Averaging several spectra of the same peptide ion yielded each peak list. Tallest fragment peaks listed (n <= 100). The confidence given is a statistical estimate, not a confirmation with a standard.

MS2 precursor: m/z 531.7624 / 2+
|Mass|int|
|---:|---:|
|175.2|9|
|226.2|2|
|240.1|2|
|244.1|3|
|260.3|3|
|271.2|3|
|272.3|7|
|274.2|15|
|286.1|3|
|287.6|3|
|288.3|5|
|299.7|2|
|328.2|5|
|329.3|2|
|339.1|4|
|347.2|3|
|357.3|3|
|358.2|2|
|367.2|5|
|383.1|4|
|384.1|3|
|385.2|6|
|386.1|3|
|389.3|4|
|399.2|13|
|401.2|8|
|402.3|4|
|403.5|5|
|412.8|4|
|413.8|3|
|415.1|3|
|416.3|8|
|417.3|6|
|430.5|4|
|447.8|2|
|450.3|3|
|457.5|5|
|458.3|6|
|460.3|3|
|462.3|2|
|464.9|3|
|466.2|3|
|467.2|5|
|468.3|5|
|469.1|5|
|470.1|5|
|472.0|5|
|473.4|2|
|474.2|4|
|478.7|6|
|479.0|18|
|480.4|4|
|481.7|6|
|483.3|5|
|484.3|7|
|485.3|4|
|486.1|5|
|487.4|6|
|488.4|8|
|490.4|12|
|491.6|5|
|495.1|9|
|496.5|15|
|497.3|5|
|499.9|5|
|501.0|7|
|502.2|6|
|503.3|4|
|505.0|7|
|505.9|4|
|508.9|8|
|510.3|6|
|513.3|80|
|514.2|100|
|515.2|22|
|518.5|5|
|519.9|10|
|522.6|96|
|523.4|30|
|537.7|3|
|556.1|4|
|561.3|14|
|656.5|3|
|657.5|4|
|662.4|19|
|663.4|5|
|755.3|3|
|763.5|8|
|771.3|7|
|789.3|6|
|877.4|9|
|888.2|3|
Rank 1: ANNTTATDVR
Conf.: very high
Mods: none; Formula: C41H71N15O18; Calculated mass: 1061.5102 Da; Intensity explained: 28%; Organism: Schizosaccharomyces pombe; Stretches of unproven order: none
Peaks accounted for:
522.6,p-H2O 2+
662.4,y6
496.5,y9 2+
274.2,y2
561.3,y5
490.4,y4
877.4,y8
175.2,y1
401.2,b4
763.5,y7
484.3,b5-H2O
789.3,b8
663.4,y6 13C
389.3,y3

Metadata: Sample origin: Schizosaccharomyces pombe. The fragmentation method was CID. Fragment masses are of low resolution, good to about 0.5 m/z.